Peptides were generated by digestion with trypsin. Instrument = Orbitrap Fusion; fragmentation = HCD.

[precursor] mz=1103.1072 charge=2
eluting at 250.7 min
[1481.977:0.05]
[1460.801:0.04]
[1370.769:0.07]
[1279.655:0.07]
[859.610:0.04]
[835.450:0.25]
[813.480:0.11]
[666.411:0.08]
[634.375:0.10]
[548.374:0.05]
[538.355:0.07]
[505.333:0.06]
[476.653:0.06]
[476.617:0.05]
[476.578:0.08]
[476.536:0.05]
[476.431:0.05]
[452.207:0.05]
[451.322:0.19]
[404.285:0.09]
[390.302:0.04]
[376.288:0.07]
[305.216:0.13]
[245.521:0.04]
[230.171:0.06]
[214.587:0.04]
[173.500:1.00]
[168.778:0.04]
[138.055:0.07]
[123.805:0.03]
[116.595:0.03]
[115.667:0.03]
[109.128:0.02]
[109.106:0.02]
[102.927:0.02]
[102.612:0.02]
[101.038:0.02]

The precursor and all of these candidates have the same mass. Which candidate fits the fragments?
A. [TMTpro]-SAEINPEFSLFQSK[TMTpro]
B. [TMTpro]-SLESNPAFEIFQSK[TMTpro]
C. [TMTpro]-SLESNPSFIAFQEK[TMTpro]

B

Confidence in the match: 99%
Ions assigned: tag ion = 305.216, y1 = 451.322, b2 = 505.333, y2 = 538.355, b3 = 634.375, y3 = 666.411, y4 = 813.480, b5 = 835.450, b9 = 1279.655, y9 = 1370.769